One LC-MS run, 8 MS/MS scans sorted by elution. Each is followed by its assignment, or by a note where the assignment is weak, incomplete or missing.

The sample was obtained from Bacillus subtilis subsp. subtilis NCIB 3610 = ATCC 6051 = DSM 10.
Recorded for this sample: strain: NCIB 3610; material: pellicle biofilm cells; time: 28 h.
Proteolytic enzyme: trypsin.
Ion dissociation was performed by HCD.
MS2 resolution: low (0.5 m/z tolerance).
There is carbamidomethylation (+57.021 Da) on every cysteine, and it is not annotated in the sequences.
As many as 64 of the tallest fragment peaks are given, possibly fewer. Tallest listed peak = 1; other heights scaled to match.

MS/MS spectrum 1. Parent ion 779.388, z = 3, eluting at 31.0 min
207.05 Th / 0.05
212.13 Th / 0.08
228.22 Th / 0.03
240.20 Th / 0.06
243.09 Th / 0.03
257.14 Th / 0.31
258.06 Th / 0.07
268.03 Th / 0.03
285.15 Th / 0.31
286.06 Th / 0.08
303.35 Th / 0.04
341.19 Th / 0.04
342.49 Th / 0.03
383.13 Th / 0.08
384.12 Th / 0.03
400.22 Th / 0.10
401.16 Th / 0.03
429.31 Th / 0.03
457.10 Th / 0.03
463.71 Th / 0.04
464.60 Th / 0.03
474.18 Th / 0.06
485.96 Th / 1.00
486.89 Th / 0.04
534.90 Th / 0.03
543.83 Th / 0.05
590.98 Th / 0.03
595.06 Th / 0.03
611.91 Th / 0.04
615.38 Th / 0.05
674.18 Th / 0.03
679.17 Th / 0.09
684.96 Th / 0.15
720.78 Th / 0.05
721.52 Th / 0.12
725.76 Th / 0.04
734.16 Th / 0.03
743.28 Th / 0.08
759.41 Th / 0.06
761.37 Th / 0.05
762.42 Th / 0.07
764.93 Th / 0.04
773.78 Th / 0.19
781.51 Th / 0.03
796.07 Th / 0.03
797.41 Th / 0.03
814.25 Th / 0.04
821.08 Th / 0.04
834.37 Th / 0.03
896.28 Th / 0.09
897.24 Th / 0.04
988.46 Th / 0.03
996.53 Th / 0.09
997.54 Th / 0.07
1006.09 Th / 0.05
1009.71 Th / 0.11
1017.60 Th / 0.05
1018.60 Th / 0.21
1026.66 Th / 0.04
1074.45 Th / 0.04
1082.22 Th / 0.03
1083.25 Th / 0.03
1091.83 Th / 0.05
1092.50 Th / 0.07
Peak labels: {"y4": 400.22, "y6": 615.38, "y7": 743.28, "y9^2": 485.96, "y18^2": 1026.66, "y18^3": 684.96, "b2": 285.15, "b6": 781.51, "b7": 896.28, "b8": 1009.71, "b13^2": 797.41, "a2": 257.14, "precursor-H2O^3": 773.78, "y4 13C": 401.16, "b7 13C": 897.24}
Plausible peptides:
1. HFPNREDLLEDARQNTPAGR (prob. 0.90)

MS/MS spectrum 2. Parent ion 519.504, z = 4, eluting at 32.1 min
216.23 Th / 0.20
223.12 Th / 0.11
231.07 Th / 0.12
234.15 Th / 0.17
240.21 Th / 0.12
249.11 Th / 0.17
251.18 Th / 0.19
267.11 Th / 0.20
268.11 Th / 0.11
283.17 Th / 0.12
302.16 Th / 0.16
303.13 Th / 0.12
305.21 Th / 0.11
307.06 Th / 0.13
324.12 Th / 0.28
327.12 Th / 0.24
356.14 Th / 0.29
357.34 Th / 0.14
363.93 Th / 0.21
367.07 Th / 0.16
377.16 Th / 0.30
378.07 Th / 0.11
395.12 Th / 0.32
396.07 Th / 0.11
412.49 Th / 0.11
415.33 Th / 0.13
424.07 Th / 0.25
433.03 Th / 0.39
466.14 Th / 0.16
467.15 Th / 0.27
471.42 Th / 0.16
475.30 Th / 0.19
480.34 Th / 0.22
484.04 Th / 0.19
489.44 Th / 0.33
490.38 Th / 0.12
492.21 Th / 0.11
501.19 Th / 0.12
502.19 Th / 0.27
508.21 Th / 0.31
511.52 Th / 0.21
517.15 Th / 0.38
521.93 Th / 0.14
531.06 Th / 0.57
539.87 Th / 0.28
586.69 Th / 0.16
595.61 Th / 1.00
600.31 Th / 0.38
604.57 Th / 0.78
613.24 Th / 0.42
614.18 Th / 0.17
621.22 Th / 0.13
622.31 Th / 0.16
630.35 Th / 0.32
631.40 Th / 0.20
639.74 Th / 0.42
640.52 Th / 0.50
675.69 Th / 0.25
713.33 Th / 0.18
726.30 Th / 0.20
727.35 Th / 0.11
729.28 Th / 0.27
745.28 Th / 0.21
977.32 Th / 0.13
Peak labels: {"y3": 356.14, "y4": 484.04, "y5": 613.24, "y6": 726.30, "y17^3": 630.35, "b2": 324.12, "b7^2": 433.03, "b8": 977.32, "b8^2": 489.44, "b9^2": 539.87, "b10^2": 604.57, "b11^2": 639.74, "y4-NH3": 467.15, "y5 13C": 614.18, "y6 13C": 727.35}
Plausible peptides:
1. WHTSHSQITEAAIEQHLS (prob. 0.99)

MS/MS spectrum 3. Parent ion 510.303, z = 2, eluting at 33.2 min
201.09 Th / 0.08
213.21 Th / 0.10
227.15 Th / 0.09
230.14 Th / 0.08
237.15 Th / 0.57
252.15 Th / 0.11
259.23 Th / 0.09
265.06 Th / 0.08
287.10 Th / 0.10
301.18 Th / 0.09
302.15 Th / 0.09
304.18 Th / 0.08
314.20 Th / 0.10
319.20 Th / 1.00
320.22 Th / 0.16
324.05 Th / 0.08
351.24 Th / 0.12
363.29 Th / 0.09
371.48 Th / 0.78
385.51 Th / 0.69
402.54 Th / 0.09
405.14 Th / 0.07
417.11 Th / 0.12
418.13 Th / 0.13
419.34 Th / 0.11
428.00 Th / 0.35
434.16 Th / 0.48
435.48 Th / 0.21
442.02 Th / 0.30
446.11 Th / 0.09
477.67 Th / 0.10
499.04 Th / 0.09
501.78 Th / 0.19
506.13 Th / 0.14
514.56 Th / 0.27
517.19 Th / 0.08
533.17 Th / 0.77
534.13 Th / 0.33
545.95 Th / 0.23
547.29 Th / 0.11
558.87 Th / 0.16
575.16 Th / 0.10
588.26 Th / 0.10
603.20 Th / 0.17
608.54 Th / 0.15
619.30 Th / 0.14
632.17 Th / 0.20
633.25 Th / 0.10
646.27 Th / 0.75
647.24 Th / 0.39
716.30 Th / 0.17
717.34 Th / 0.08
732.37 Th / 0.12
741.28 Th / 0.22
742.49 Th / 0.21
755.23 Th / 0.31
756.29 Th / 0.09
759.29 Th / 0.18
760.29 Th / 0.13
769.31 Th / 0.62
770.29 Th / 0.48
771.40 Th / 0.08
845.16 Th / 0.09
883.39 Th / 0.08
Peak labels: {"y4": 514.56, "y6": 716.30, "b2": 304.18, "b4": 506.13, "b5": 619.30, "b6": 732.37, "b2-NH3": 287.10, "a3": 363.29, "y6 13C": 717.34}
Plausible peptides:
1. FRSDLILR (prob. 0.90)

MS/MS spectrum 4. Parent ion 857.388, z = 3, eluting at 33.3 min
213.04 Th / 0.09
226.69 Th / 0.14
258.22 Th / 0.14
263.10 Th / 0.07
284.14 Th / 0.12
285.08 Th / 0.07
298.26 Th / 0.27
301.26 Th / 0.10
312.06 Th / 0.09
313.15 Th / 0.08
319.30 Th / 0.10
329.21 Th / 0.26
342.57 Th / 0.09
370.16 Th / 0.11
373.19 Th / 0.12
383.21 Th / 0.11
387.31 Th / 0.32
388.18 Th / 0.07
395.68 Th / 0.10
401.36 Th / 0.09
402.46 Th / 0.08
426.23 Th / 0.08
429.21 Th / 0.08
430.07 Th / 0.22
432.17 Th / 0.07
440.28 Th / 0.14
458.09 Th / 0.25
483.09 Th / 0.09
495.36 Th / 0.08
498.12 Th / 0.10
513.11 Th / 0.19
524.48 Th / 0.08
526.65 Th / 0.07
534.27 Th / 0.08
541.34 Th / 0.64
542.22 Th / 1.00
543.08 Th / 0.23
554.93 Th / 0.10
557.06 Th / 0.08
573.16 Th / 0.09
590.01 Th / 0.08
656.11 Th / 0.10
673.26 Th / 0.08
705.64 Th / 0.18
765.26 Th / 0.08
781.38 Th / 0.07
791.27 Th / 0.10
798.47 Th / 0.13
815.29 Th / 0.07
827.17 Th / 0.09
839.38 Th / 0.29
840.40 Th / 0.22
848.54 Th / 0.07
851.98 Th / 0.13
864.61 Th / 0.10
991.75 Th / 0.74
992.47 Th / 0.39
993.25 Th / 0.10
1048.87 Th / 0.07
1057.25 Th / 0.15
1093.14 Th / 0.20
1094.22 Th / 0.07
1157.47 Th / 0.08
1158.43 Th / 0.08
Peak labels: {"y3": 329.21, "y12^2": 705.64, "y14^2": 798.47, "y17^2": 991.75, "y20^2": 1157.47, "b2": 258.22, "b3": 387.31, "y4-H2O or b4-H2O": 440.28, "b4 or y4": 458.09, "y18^2 or b18^2": 1057.25, "b3 13C": 388.18}
Plausible peptides:
1. CPEAMPECGESRPQLQEIEPGR (prob. 0.90)

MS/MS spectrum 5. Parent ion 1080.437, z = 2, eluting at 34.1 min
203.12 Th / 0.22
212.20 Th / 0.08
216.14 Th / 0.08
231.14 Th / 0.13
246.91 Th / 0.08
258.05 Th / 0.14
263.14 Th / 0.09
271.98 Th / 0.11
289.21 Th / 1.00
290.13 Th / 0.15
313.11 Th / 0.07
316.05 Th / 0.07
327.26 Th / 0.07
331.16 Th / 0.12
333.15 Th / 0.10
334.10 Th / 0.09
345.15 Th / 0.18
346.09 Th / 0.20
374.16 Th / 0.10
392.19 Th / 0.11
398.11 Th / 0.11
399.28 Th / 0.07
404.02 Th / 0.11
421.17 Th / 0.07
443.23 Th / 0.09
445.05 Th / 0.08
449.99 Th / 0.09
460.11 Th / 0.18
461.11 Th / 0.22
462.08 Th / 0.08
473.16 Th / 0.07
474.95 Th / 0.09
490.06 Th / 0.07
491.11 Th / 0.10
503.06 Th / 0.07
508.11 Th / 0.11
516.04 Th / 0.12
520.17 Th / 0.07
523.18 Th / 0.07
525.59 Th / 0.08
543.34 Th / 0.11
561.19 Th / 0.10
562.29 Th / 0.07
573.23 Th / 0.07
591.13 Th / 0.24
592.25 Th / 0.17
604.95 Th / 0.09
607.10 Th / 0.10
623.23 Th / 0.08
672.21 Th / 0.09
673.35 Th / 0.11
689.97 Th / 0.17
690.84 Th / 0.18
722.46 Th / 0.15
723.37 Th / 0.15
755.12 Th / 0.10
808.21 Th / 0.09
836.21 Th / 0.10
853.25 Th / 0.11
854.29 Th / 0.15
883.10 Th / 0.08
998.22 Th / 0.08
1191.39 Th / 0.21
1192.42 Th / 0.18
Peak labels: {"y2": 289.21, "y3": 404.02, "y4": 461.11, "y7": 883.10, "y10^2": 604.95, "b2": 231.14, "b3": 346.09, "b5": 561.19, "b7": 853.25, "y4-H2O": 443.23, "y10-NH3": 1191.39, "b5-H2O": 543.34, "b6-H2O": 672.21, "b6-NH3": 673.35, "b7-NH3": 836.21, "a2": 203.12, "y4 13C": 462.08, "y10-NH3 13C": 1192.42}
Plausible peptides:
1. VMDSQEYVPNNCMMGDNR (prob. 0.99)

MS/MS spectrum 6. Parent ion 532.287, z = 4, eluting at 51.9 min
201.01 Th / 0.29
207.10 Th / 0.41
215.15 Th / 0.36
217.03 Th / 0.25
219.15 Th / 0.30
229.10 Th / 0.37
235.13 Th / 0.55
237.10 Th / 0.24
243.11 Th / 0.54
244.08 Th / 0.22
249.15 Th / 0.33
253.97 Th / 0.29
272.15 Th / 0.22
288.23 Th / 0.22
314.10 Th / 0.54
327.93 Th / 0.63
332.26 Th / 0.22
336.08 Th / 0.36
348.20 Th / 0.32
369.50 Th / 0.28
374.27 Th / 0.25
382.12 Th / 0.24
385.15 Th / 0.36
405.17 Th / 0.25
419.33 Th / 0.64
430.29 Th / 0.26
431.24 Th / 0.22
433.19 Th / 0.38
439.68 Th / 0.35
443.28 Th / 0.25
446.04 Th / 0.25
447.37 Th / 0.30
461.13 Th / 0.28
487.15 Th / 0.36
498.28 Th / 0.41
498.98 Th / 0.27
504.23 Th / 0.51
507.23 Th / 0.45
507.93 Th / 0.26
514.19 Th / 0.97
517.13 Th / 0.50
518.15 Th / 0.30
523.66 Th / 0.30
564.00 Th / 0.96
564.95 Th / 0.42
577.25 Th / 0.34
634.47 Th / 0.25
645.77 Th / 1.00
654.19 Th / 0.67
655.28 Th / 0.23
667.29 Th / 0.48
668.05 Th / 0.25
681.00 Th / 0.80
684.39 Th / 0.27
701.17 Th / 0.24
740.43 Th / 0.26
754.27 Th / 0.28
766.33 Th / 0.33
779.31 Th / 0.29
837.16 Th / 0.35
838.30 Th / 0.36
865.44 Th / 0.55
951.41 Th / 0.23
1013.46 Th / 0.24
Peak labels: {"y4": 446.04, "y5": 517.13, "y6": 654.19, "y9": 1013.46, "y10^2": 564.00, "y11^2": 645.77, "y12^2": 681.00, "b4": 382.12, "b7": 667.29, "b8": 766.33, "b9": 837.16, "b9^2": 419.33, "y6 13C": 655.28}
Plausible peptides:
1. GKPVMPGVAYLEMVHAAVTR (prob. 0.90)

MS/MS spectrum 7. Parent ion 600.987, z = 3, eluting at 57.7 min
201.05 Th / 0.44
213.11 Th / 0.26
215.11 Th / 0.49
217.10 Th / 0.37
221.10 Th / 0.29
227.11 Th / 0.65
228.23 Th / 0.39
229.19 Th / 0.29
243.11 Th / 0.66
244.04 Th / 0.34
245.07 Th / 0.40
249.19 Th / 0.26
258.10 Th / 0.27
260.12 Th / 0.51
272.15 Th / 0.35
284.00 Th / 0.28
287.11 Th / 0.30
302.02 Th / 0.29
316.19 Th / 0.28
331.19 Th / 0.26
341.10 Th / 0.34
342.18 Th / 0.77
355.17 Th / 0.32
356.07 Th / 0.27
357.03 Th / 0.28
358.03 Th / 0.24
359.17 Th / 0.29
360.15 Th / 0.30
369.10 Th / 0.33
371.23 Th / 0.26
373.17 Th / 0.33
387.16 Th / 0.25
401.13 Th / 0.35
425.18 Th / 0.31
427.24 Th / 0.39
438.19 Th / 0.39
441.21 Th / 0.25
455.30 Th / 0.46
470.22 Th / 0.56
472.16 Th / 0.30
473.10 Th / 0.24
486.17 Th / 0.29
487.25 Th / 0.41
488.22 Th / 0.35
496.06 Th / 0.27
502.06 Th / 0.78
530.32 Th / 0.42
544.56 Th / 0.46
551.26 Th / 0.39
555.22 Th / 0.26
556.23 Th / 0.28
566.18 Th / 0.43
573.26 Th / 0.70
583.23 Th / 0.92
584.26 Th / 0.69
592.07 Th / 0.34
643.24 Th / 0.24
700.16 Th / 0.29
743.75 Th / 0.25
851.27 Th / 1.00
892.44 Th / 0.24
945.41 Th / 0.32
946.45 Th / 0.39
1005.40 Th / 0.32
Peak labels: {"y10^2": 544.56, "b2": 201.05, "b8^2": 401.13, "b11^2": 551.26, "y2-H2O": 260.12, "y3-H2O": 373.17, "y4-H2O": 470.22}
Plausible peptides:
1. ISIDDAVSENGVLPLMK (prob. 0.55)
2. none of these (prob. 0.45)

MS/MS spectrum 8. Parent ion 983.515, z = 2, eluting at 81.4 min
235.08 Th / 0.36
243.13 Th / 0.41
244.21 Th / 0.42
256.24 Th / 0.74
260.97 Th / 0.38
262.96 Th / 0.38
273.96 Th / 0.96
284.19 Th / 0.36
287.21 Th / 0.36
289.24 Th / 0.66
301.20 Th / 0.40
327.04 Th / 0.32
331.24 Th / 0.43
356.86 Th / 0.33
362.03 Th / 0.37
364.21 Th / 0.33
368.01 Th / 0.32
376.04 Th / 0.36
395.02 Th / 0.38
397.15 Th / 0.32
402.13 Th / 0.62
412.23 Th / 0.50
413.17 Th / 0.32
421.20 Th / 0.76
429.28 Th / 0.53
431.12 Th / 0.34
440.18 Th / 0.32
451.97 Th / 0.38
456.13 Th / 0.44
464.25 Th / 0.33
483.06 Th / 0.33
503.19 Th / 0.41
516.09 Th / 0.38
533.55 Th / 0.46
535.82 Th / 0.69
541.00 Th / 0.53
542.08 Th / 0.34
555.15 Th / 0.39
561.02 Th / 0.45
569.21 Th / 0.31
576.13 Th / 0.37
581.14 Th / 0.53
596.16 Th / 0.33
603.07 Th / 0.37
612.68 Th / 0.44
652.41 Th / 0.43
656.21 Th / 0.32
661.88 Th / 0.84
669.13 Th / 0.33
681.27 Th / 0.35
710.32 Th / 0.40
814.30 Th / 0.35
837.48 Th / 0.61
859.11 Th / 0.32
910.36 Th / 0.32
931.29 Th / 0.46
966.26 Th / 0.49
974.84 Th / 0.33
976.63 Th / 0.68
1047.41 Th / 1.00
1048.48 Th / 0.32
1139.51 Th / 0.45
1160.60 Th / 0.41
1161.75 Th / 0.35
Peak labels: {"y3": 289.24, "y4": 402.13, "y9": 976.63, "y10": 1047.41, "y11": 1160.60, "b3": 273.96, "b4": 421.20, "precursor-H2O^2": 974.84, "y10 13C": 1048.48, "y11 13C": 1161.75}
Plausible peptides:
1. DSAFLNASLAAMQLMIAAK (prob. 0.90)